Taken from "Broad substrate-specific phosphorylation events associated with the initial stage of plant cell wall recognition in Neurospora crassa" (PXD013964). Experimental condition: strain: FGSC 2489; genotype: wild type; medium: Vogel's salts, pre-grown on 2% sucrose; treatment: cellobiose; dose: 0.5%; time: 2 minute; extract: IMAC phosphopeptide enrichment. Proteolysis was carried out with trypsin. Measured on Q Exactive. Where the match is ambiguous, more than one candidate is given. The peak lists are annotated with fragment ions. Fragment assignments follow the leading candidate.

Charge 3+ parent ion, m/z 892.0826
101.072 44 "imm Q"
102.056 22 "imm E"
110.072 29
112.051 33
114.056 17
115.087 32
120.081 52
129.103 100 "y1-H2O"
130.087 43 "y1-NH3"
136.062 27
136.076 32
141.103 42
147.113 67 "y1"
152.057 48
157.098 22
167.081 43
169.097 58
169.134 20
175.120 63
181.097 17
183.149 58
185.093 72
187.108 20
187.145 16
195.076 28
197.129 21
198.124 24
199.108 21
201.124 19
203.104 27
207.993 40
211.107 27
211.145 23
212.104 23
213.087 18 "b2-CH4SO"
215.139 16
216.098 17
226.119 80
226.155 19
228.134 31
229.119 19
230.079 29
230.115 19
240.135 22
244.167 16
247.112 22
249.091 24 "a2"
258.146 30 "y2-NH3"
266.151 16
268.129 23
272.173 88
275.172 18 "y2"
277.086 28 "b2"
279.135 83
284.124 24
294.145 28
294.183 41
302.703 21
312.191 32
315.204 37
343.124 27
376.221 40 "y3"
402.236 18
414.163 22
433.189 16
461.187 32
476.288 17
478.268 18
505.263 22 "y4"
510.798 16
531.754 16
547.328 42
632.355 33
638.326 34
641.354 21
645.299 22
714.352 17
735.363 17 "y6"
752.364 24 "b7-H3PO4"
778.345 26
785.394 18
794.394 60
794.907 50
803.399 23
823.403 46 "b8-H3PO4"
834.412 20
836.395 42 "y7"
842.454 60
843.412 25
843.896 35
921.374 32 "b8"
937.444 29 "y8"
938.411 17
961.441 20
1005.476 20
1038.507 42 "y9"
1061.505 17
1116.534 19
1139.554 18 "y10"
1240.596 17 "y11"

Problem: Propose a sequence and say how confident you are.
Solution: M(ox)EPS(ph)PVLAPITTTTTTTTTEETQK (prob. 98%)

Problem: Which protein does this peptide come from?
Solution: LAlv9 family protein (NCU07023, V5IMN4), residues 851 to 874.